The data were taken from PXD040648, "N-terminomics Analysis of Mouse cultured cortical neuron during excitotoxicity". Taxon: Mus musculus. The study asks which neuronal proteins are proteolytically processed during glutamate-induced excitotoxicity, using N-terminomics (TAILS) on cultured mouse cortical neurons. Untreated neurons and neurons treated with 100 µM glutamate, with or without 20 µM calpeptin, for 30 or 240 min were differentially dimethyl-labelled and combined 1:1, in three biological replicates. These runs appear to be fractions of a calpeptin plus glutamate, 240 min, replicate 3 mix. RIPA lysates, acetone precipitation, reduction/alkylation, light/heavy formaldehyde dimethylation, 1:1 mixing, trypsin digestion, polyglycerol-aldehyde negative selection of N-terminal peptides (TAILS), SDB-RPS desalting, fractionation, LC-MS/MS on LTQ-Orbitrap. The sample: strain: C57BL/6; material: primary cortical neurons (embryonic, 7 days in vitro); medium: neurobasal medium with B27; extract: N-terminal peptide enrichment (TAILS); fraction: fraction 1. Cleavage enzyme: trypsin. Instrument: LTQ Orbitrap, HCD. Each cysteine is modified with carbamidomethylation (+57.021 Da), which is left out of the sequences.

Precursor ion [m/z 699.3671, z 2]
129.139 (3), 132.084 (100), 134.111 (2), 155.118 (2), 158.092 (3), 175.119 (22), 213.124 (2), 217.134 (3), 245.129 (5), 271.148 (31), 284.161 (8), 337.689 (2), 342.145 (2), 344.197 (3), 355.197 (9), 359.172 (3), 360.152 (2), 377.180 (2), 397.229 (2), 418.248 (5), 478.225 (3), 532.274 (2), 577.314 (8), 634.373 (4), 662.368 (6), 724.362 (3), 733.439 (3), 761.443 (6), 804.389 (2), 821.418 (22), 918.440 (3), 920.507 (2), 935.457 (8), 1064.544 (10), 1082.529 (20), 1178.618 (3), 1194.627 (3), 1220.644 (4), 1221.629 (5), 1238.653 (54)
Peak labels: 132.084 -> a1, 158.092 -> y1-NH3, 175.119 -> y1, 217.134 -> int. PF-CO, 245.129 -> int. PF, 337.689 -> b5 2+, 344.197 -> int. PFV, 359.172 -> y3-H2O, 360.152 -> y3-NH3, 377.180 -> y3, 418.248 -> int. K[Dimethyl]FN, 478.225 -> y4, 532.274 -> int. PFVTS, 577.314 -> b4, 724.362 -> y6, 804.389 -> y7-NH3, 821.418 -> y7, 918.440 -> y8-NH3, 920.507 -> b7, 935.457 -> y8, 1082.529 -> y9, 1220.644 -> y10-H2O, 1221.629 -> y10-NH3, 1238.653 -> y10
Best hit: [Dimethyl]-MK[Dimethyl]FNPFVTSDR (fairly high)
Mods: dimethylation on the N-terminus and dimethylation on K2; Share of listed intensity explained: 75%; Bonds covered: 8 of 10; Protein's organism: Mus musculus; Precursor neutral mass: 1396.720 Da; Residues whose order the peaks leave open: F6-V7, S9-D10